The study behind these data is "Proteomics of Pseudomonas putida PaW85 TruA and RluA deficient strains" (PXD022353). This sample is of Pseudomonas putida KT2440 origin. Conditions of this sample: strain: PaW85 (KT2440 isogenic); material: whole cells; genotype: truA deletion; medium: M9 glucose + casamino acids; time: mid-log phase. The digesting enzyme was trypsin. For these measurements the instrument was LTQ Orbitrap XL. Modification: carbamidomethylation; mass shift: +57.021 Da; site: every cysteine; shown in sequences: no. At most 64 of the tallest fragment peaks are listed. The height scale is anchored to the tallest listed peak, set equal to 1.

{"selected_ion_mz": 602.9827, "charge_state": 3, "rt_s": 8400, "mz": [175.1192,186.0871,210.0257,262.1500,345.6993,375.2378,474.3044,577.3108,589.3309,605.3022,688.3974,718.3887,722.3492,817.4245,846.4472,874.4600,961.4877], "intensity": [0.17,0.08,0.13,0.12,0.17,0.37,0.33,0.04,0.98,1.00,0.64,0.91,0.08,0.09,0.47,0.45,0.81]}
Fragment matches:
| m/z | ion |
|---|---|
| 175.1192 | y1+ +R |
| 262.1500 | y2+ +S |
| 375.2378 | y3+ +L |
| 474.3044 | y4+ +V |
| 589.3309 | y5+ +D |
| 688.3974 | y6+ +V |
| 874.4600 | y8+ +GE |
| 961.4877 | y9+ +S |
| 605.3022 | b5+ |
| 718.3887 | b6+ +L |
| 846.4472 | b7+ +Q |
| 577.3108 | a5+ |
Proposed peptides:
  ERFTALQSGEVDVLSR [99%]
PTMs: none | Molecular formula: C77H127N23O27 | Theoretical neutral mass: 1805.9272 Da | Mass error: -0.5 ppm | Share of listed intensity explained: 92% | Backbone bonds with an ion: 10 of 15 | From protein: Amino-acid ABC transporter-binding protein YhdW (yhdW, Q88NB5) | Location: 89-104 | Measured neutral mass: 1805.926 Da